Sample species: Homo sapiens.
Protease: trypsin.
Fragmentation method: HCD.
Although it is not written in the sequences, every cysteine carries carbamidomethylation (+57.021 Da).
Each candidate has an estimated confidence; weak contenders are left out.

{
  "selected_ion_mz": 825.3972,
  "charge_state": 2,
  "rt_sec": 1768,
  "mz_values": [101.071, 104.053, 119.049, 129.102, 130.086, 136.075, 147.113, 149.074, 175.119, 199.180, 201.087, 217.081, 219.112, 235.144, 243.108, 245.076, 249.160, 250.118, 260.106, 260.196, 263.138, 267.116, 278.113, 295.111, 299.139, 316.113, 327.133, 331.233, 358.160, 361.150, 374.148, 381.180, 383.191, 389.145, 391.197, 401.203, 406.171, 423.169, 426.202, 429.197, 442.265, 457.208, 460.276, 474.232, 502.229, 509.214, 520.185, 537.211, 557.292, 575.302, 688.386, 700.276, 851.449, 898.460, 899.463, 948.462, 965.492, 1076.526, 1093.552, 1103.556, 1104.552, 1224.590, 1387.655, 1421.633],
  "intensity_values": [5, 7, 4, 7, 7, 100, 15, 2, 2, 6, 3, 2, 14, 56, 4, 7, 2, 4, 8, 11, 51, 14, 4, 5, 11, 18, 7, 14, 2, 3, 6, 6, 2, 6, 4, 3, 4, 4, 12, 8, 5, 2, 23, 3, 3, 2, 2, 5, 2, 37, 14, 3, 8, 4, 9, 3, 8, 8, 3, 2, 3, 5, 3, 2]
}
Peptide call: VYYMQNYIN(+0.98)EALK 99%
Calculated monoisotopic mass: 1648.7807 Da
Mass error: -0.5 ppm
Explained intensity: 86%
Backbone bonds with an ion: 11 of 12
Protein match: Klotho (KL, Q9UEF7)
Position in protein: 888-900
Taxon: Homo sapiens
Measured neutral mass: 1648.780 Da
Fragment matches: 101.071 immonium Q; 104.053 immonium M; 129.102 y1-H2O; 130.086 y1-NH3; 136.075 immonium Y; 147.113 y1; 201.087 int(EA); 217.081 int(N(+0.98)E-CO); 235.144 a2; 243.108 int(QN); 245.076 int(N(+0.98)E); 250.118 int(NY-CO); 260.106 int(MQ); 260.196 y2; 263.138 b2; 267.116 int(YM-CO); 278.113 int(NY); 295.111 int(YM); 299.139 int(YY-CO); 316.113 int(N(+0.98)EA); 327.133 int(YY); 331.233 y3; 358.160 int(IN(+0.98)E); 374.148 int(MQN); 391.197 int(NYI); 406.171 int(QNY); 423.169 int(YMQ); 426.202 b3; 429.197 int(IN(+0.98)EA); 442.265 y4-H2O; 460.276 y4; 537.211 int(YMQN); 557.292 y5-H2O; 575.302 y5; 688.386 y6; 851.449 y7; 948.462 y8-NH3; 965.492 y8; 1076.526 y9-NH3; 1093.552 y9; 1224.590 y10; 1387.655 y11